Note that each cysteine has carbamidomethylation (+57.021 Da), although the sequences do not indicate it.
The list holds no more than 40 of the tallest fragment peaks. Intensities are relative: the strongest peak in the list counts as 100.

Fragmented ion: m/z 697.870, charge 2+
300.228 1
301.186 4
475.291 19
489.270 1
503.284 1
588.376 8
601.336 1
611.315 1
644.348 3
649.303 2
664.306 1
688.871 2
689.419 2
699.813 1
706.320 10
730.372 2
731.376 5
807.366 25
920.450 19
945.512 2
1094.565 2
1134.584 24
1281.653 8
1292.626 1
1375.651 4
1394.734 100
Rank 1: LFK[hydroxyisobutyryl]ITGCTSPGK (90%)
PTMs: hydroxyisobutyrylation on K3; Intensity explained: 90%; Bond coverage: 8 of 11; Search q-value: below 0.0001; Order not fixed by the main ion series: T8-S9, P10-K12
Peak labels:
301.186 → y(3)
475.291 → b(3)
489.270 → y(5)
588.376 → b(4)
649.303 → y(6)
688.871 → prec-18(2+)
689.419 → b(5)
706.320 → y(7)
807.366 → y(8)
920.450 → y(9)
1094.565 → b(9)
1134.584 → y(10)
1281.653 → y(11)
1394.734 → prec

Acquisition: The sample comes from Mus musculus. Conditions of this sample: material: kidney. Digestion of the proteins employed trypsin. Instrument for these spectra: timsTOF Pro. Fragments with a clear isotope pattern were recalculated as singly charged ions.